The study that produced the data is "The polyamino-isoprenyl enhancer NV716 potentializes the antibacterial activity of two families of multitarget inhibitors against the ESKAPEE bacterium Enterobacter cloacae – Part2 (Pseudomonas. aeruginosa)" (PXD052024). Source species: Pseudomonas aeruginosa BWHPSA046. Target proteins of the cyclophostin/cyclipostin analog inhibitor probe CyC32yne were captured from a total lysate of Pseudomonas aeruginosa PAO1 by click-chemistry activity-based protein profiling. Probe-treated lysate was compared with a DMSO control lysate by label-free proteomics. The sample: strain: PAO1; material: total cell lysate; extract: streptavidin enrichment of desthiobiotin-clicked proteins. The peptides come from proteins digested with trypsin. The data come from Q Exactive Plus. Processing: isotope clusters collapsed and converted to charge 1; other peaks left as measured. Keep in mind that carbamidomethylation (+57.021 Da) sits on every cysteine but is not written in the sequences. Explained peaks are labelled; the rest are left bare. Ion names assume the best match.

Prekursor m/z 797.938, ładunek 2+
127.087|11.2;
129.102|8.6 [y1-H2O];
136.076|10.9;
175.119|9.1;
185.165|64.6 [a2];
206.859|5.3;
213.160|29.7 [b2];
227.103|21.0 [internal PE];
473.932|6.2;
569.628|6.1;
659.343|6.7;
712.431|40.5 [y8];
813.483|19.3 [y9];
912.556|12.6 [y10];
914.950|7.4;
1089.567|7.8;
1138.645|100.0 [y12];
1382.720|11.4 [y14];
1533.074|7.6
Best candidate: IVEDPEVTPAAAALAK
ID confidence: strong
Modified residues: none
Formula: C71H119N17O24
Monoisotopic mass: 1593.8614 Da
Explained intensity: 80%
Cleavages seen: 5 of 15
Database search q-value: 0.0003
Source protein: DNA 3'-5' helicase II (DT376_02095, A0A367MH91)
Residues: 183-198
Residues the ladder does not order: I1-V2, E3-D4, P5-E6, P9-K16